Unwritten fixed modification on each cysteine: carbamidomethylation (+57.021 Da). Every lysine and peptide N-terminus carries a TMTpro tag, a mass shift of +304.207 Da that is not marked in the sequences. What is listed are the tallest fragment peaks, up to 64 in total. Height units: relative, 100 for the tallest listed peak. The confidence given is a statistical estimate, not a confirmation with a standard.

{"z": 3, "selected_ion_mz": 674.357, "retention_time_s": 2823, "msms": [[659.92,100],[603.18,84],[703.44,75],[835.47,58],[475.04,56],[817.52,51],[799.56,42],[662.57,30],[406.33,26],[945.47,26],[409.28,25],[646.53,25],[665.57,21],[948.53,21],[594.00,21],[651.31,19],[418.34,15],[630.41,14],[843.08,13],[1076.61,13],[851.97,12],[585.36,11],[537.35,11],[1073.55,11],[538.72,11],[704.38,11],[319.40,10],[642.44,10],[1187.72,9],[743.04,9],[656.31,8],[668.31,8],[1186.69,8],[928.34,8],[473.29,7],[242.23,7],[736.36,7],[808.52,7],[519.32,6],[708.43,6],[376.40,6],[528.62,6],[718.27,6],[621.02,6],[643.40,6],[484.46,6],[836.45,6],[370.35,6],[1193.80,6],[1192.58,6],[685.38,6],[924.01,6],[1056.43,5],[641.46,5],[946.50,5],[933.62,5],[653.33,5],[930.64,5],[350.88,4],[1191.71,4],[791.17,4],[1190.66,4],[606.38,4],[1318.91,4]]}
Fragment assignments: y5 519.32; y6 +S 606.38; y7 +P 703.44; y8 +N 817.52; y8^2 409.28; y9 +Q 945.47; y9^2 473.29; y10 +Q 1073.55; y10^2 537.35; b4 736.36; b5 +V 835.47; b5^2 418.34; b6 +L 948.53; b6^2 475.04; b7 +Q 1076.61; b8^2 +Q 603.18; b9^2 +N 659.92; b12^2 +PSL 808.52; b13^2 +S 851.97; b15^2 +GS 924.01; y7-H2O 685.38; b6-H2O 930.64; b11-H2O^2 743.04; b12-H2O^2 799.56; b13-H2O^2 843.08; a1 or y4 406.33; y11^2 or b8-H2O^2 594.00; b9-H2O^2 or b9-NH3^2 651.31; parent-H2O^3 668.31; y7+i 704.38; b5+i 836.45; y9+i 946.50
Sequence: ENTSVLQQNPSLSGSR (99%)
Formula: C77[13C]7H142N24[15N]2O31; Calculated monoisotopic mass: 2020.0510 Da; Intensity explained: 74%; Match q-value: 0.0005; Observed mass: 2020.049 Da; Order not shown by the fragments: E1-S4, G14-S15

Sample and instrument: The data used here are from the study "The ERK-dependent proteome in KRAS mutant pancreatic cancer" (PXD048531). Derived from Homo sapiens. Recorded for this sample: material: cultured cells; health: pancreatic ductal adenocarcinoma (KRAS mutant); extract: total peptides (global proteome); multiplexed conditions: SCH772984 1 uM vs vehicle (DMSO), 1 h and 24 h; fraction: 15. Proteolytic enzyme: trypsin. Fragmentation was carried out by CID, with Orbitrap Fusion Lumos as the instrument. The fragment scans are low resolution (about ±0.5 m/z).